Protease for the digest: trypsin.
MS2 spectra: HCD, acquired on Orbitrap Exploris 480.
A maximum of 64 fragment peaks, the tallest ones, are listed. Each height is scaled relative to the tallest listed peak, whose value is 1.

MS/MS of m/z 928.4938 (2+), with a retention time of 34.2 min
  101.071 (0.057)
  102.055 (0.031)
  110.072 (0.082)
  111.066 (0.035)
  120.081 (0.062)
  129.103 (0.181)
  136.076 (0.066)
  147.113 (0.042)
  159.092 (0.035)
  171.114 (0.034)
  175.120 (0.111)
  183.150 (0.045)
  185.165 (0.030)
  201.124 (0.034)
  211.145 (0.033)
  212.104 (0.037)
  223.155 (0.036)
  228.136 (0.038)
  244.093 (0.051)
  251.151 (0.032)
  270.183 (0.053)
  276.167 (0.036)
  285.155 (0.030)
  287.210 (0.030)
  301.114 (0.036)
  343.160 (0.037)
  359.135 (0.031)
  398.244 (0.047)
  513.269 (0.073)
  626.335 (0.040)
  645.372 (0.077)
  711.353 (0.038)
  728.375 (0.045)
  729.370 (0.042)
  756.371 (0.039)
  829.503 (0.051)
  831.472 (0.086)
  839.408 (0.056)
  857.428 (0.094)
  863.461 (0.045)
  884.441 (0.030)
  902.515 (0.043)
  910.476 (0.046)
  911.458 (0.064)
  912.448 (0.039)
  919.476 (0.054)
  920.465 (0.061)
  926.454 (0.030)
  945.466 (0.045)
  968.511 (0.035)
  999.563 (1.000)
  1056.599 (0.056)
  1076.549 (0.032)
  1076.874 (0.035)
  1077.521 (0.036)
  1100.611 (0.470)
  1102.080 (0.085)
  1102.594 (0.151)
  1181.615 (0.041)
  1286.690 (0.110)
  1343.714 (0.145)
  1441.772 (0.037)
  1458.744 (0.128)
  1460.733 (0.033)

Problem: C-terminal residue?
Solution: Residue: arginine (R).

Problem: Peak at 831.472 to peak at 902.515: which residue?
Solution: Observed difference: 71.043. Matching residue: alanine (A). Residue mass: 71.037.

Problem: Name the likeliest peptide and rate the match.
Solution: LGVQDGWTPASVNAALTR [confident, 99%]

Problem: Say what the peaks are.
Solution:
175.120: y1
276.167: y2
645.372: y6
831.472: y8
902.515: y9
999.563: y10
1100.611: y11
1286.690: y12
1343.714: y13
1458.744: y14
171.114: b2
270.183: b3
398.244: b4
513.269: b5
756.371: b7
839.408: b8-H2O
728.375: a7
228.136: int VQ
244.093: int QD
285.155: int GVQ
301.114: int QDG
343.160: int VQD
359.135: int DGW
101.071: imm(Q)
159.092: imm(W)

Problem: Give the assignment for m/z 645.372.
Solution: Peak m/z 645.372 -> y6: the last 6 residues (NAALTR), charge 1+.

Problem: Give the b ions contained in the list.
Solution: b2, b3, b4, b5 and b7.